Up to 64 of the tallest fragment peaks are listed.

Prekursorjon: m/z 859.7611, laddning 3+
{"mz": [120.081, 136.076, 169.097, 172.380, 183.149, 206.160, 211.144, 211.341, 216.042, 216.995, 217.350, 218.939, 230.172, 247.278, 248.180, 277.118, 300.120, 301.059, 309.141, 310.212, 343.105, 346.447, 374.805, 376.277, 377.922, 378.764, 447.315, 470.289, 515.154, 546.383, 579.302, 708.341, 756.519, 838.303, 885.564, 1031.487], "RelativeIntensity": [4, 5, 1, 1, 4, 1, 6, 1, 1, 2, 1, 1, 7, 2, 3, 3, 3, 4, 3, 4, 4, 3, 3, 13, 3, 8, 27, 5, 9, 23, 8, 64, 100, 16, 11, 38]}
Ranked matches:
1. [+229.1629]-FSDEPPEVY[+79.9663]GDFEPLVAK[+229.1629] (90%)
Mods: a TMT 6/10/11-plex tag on the N-terminus, phosphorylation on Y9 and a TMT 6/10/11-plex tag on K18; Precursor error: +4.7 ppm; Explained intensity: 88%; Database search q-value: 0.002; Species: Homo sapiens; Neutral mass: 2576.261 Da; Order taken from the database: F1-D3, P5-E7, V8-F12, P14-L15
Assignments:
y5: 756.519
b4: 708.341
b7: 1031.487
y2: 447.315
y3: 546.383
y1: 376.277
y6: 885.564
internal VY[+79.9663]GD: 515.154
y5 2+: 378.764
b3: 579.302
intact tag: 230.172
internal PL: 211.144
imm. Y: 136.076
imm. F: 120.081
internal VY[+79.9663]: 343.105
internal PLV: 310.212
internal PL-CO: 183.149
internal Y[+79.9663]G: 301.059
internal FE: 277.118
imm. Y(ph): 216.042

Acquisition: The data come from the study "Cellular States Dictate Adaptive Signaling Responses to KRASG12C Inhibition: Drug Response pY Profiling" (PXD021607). The material is from Homo sapiens. The study asks how KRAS G12C mutant lung cancer cell lines adapt their signaling after short-term treatment with the covalent KRAS G12C inhibitor ARS-1620. Phosphotyrosine peptides from untreated and treated cell lines were enriched, TMT-multiplexed and profiled to compare signaling between epithelial and mesenchymal subtypes. Cells lysed in denaturing buffer, reduced/alkylated, trypsin digested, desalted; anti-phosphotyrosine (pY-1000) immunoprecipitation, TMT labelling, IMAC enrichment; nanoLC-MS/MS on Q Exactive HF-X with TMT quantification. Conditions of this sample: material: KRAS G12C lung cancer cell lines; genotype: KRAS G12C; extract: phosphotyrosine peptide enrichment (anti-pY-1000 and IMAC). Cleavage enzyme: trypsin.